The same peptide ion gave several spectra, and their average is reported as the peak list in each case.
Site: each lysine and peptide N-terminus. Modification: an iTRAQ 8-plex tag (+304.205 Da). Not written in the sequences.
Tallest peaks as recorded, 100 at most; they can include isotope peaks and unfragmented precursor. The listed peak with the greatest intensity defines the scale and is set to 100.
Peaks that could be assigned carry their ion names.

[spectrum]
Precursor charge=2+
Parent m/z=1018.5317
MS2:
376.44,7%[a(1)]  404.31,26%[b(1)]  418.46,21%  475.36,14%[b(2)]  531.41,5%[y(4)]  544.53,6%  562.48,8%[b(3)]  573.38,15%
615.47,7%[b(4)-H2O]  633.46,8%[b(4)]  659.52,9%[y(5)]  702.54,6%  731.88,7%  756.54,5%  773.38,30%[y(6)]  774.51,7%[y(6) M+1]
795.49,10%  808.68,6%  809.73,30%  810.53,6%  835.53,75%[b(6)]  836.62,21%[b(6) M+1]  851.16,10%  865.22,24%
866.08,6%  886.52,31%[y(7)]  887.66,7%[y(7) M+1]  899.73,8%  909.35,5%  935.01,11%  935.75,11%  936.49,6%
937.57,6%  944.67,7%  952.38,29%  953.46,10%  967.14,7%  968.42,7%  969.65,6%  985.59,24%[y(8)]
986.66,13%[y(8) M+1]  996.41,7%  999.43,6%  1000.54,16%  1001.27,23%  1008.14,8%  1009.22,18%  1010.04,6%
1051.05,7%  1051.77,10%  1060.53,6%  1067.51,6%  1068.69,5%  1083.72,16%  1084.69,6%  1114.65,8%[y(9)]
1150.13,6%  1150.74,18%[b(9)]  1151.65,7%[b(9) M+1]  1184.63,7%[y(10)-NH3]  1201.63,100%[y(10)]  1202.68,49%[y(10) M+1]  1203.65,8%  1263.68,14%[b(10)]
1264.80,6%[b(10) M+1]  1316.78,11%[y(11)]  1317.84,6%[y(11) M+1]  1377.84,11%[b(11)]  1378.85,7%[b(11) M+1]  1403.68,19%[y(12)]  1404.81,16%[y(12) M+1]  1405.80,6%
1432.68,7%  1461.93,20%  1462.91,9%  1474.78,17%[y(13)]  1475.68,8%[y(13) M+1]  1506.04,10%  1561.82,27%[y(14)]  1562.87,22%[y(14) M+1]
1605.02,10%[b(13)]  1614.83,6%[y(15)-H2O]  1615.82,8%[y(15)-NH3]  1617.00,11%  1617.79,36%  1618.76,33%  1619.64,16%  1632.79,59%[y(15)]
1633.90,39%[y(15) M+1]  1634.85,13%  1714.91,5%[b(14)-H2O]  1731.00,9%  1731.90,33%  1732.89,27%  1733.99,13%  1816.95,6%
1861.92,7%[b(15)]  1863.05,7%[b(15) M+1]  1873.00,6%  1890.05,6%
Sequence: VASASDSEVLNQVQER
Posterior probability: 0.99
Calculated monoisotopic mass: 2035.0489 Da; Share of listed intensity explained: 54%; Bonds covered: 14 of 15

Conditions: Organism of origin: Arabidopsis thaliana. Fragmentation was done with CID. Fragments were measured at unit resolution, so match them within 0.5 m/z.